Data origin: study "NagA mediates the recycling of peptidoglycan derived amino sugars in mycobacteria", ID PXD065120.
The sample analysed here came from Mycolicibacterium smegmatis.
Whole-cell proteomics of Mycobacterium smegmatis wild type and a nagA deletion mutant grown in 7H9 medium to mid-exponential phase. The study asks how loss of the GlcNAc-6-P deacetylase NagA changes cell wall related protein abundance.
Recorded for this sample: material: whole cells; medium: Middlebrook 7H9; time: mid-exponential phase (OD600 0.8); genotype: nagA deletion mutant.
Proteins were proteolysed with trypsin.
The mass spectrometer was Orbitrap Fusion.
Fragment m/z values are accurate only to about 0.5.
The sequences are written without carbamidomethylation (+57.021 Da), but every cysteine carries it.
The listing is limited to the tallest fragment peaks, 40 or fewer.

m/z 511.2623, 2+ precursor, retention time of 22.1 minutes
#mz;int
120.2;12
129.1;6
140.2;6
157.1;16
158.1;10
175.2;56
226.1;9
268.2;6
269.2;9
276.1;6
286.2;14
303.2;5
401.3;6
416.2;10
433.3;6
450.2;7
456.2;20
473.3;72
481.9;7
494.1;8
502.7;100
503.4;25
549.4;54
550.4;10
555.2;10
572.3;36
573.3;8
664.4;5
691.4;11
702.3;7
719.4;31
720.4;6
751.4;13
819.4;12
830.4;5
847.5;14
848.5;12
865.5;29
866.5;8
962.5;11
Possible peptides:
1. RNSDVFQR	confident
Formula: C42H68N16O14 | Theoretical neutral mass: 1020.5101 Da | Explained intensity: 81% | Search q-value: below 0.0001 | Taxon: Mycolicibacterium smegmatis
Assigned peaks: y1 = 175.2, y2 = 303.2, y3 = 450.2, y4 = 549.4, y5 = 664.4, y6 = 751.4, y7 = 865.5, b4 = 473.3, b5 = 572.3, b6 = 719.4, b7 = 847.5, y1-18 = 157.1, y2-17 = 286.2, b4-17 = 456.2, b5-17 = 555.2, b6-17 = 702.3, b7-17 = 830.4, a1 = 129.1, a6 = 691.4, a7 = 819.4, precursor-18^2+ = 502.7, immonium F = 120.2, y4 isotope = 550.4, b5 isotope = 573.3, b6 isotope = 720.4, y7 isotope = 866.5